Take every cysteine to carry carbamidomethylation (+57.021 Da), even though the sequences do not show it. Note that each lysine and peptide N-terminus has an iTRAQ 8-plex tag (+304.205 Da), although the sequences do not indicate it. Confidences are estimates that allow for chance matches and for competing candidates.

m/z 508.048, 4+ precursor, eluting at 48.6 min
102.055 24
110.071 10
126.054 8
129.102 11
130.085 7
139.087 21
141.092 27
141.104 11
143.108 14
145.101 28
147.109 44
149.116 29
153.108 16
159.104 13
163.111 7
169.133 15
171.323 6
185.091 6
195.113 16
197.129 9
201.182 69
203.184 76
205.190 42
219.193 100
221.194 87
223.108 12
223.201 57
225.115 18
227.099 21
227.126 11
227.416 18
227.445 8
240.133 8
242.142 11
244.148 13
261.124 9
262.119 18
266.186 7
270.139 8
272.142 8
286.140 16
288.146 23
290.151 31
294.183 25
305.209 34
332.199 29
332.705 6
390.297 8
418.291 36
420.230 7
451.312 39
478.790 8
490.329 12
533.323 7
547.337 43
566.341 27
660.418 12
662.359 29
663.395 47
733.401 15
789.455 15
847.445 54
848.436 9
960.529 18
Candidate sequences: {"IEDANLIPPVPDK": "50%", "LEDANLIPPVPDK": "50%"}
These differ only by I and L, which have the same mass.
Neutral mass: 2028.163 Da
What each peak is, taking the likeliest candidate: imm. E (102.055) | whole tag (305.209) | y3++ (332.199) | a1+ (390.297) | b1+ (418.291) | y1+ (451.312) | y6++ (478.790) | b2+ (547.337) | y2+ (566.341) | b3+ (662.359) | y3+ (663.395) | b4+ (733.401) | b5+ (847.445) | b6+ (960.529)

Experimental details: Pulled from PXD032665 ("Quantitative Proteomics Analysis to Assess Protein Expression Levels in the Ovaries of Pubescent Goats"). The sample material stems from Capra hircus. Sample conditions: strain: Anhui white goat; material: ovary; itraq mix: prepubertal and pubertal ovaries. The protein sample was treated with trypsin for digestion. What were the spectra measured on? Q Exactive HF.